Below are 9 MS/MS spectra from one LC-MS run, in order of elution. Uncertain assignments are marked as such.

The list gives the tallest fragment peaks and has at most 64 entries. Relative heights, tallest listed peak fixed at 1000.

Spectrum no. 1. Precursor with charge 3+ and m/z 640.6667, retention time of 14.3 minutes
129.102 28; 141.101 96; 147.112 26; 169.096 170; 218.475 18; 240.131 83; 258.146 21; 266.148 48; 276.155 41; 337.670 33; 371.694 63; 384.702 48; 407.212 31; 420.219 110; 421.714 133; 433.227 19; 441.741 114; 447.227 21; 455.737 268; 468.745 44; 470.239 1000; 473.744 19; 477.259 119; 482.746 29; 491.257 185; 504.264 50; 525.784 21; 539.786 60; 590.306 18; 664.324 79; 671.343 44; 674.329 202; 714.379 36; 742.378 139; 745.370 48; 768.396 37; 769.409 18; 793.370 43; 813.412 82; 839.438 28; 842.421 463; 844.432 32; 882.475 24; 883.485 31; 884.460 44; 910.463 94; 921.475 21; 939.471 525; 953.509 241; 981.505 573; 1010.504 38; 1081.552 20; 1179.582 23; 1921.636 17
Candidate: RKQEEAPAAPPAPTAEEK
Confidence in the match: firm
Alternatives: none
Intensity explained: 83%
Residues the ladder does not order: R1-E5, P13-E16
Assignments: 470.239 y9++, 981.505 b9, 939.471 y9, 842.421 y8, 455.737 b8++, 953.509 a9, 674.329 y6, 491.257 b9++, 169.096 int AP, 742.378 b6, 421.714 y8++, 420.219 b7++, 141.101 int AP-CO, 910.463 b8, 240.131 int APA, 371.694 b6++, 539.786 b10++, 745.370 y7, 266.148 int APP, 671.343 b5, 276.155 y2, 1010.504 y10, 337.670 y6++, 482.746 b9-NH3++, 129.102 y1-H2O, 839.438 b7, 147.112 y1, 882.475 a8, 447.227 b8-NH3++, 258.146 y2-H2O, 1081.552 y11

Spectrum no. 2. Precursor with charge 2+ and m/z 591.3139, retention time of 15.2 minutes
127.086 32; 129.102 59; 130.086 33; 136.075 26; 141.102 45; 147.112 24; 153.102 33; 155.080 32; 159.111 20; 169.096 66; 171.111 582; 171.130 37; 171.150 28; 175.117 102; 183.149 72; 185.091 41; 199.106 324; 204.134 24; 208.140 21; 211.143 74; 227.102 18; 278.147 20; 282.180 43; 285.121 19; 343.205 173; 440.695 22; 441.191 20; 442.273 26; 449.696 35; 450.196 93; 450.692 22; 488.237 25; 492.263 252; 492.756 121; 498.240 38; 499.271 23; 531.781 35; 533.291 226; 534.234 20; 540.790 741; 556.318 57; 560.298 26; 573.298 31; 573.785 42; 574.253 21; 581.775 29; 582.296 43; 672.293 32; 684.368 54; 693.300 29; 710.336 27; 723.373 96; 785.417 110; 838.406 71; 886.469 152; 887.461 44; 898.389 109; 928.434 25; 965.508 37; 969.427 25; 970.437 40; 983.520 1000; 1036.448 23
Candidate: TPPTTQNGPLR
Confidence in the match: good
Alternatives: none
Intensity explained: 64%
Residues the ladder does not order: G8-L10
Assignments: 983.520 y9, 540.790 y10++, 171.111 a2, 199.106 b2, 492.263 y9++, 886.469 y8, 785.417 y7, 175.117 y1, 211.143 int PL, 183.149 int PL-CO, 556.318 y5, 684.368 y6, 965.508 y9-H2O, 531.781 y10-H2O++, 155.080 int GP, 127.086 int GP-CO, 442.273 y4, 278.147 b3-H2O

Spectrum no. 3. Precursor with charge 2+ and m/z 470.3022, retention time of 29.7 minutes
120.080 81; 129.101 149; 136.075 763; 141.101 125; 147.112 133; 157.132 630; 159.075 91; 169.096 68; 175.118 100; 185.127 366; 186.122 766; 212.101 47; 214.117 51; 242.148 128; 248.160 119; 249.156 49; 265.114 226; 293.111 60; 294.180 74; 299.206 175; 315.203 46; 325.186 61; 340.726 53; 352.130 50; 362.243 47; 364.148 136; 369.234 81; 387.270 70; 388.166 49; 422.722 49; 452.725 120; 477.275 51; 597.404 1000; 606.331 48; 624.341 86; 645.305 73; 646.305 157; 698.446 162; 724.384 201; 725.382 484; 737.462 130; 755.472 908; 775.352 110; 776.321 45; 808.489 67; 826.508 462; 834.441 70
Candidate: LAGTPLIVR
Confidence in the match: firm
Alternatives: none
Intensity explained: 49%
Residues the ladder does not order: P5-L6, I7-V8
Assignments: 597.404 y5, 755.472 y7, 157.132 a2, 826.508 y8, 185.127 b2, 299.206 y5++, 698.446 y6, 737.462 y7-H2O, 242.148 b3, 175.118 y1, 159.075 int GT, 369.234 y7-H2O++, 387.270 y3, 325.186 b4-H2O, 340.726 y6-H2O++

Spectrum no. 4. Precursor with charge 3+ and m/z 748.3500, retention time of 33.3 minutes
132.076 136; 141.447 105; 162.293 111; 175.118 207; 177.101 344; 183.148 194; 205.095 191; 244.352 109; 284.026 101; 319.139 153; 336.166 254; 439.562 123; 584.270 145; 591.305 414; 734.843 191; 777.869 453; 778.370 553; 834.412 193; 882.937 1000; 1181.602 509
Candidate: GFNC(+57.02)PISGNDPSAHAEMVAIR
Confidence in the match: good
Alternatives: none
Intensity explained: 73%
Residues the ladder does not order: G1-F2, S7-D10, P11-I20
Assignments: 882.937 y17++, 778.370 y15++ isotope, 1181.602 y11, 777.869 y15++, 591.305 y11++, 177.101 a2, 175.118 y1, 834.412 y16++, 205.095 b2, 319.139 b3

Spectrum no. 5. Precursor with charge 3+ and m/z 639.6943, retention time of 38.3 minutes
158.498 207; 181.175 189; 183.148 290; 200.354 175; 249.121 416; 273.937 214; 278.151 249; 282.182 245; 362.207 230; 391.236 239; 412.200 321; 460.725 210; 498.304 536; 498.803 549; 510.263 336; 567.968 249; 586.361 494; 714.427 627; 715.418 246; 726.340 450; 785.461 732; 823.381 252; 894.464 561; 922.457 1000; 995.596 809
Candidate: VPERDEPVPLAQGLLQR
Confidence in the match: good
Alternatives: none
Intensity explained: 70%
Residues the ladder does not order: V1-E6, G13-R17
Assignments: 922.457 b8, 995.596 y9, 785.461 y7, 714.427 y6, 894.464 a8, 498.803 y9++ isotope, 498.304 y9++, 586.361 y5, 726.340 b6, 510.263 b9++, 412.200 b7++, 823.381 b7, 282.182 int PLA

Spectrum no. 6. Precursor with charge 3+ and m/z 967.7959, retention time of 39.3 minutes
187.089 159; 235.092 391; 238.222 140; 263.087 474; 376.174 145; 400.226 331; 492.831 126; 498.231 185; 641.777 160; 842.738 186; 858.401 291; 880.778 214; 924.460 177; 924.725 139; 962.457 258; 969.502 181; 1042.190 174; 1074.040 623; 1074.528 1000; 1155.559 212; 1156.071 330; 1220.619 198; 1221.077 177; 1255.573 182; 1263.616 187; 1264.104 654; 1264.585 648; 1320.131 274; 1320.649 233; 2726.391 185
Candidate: MMLSEYPEVRPLFNQAHQASGDQPR
Confidence in the match: good
Alternatives: none
Intensity explained: 42%
Residues the ladder does not order: S4-E5, P7-A16, Q18-D22, Q23-R25
Assignments: 1074.040 y19++, 263.087 b2, 235.092 a2, 400.226 y3, 1156.071 y20++ isotope, 858.401 y8, 1320.131 y23++, 1155.559 y20++, 1263.616 y22++, 842.738 y22+++, 498.231 y9++, 376.174 b3

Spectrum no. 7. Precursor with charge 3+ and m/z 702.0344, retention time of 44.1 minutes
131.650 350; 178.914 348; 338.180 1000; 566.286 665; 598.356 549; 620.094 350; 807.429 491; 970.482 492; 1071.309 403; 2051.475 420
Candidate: VKAEGLEDQVDLQLLDYR
Confidence in the match: good
Alternatives: none
Intensity explained: 63%
Residues the ladder does not order: V1-L6, E7-Q9, V10-L12, Q13-L14, L15-D16, Y17-R18
Assignments: 338.180 y2, 566.286 y4, 598.356 b6, 970.482 b9, 807.429 y6

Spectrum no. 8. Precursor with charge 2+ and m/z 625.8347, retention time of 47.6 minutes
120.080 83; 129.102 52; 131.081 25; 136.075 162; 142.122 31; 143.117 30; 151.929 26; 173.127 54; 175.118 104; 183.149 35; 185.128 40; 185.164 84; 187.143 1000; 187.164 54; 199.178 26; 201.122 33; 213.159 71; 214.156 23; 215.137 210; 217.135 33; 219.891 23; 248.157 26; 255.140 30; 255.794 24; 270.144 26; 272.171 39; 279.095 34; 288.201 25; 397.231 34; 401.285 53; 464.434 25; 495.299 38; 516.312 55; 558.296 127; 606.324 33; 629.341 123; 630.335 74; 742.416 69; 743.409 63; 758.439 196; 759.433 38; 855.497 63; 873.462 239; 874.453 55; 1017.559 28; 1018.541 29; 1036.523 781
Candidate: TIYDELDLLR
Confidence in the match: firm
Alternatives: none
Intensity explained: 63%
Residues the ladder does not order: T1-I2, E5-L6
Assignments: 187.143 a2, 1036.523 y8, 873.462 y7, 215.137 b2, 758.439 y6, 136.075 immonium Y, 175.118 y1, 516.312 y4, 401.285 y3, 279.095 int YD, 288.201 y2

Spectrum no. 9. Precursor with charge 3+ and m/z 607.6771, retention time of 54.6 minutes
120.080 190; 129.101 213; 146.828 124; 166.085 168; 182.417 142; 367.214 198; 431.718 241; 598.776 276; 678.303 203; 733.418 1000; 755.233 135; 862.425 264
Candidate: QGTEYVIALIPLGGYVK
Confidence in the match: tentative
Alternatives: none
Assignments: 733.418 y7, 862.425 b8, 129.101 y1-H2O, 678.303 b6, 367.214 y7++

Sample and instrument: The sample was digested using trypsin. Spectra were recorded on Orbitrap Exploris 480 using HCD fragmentation.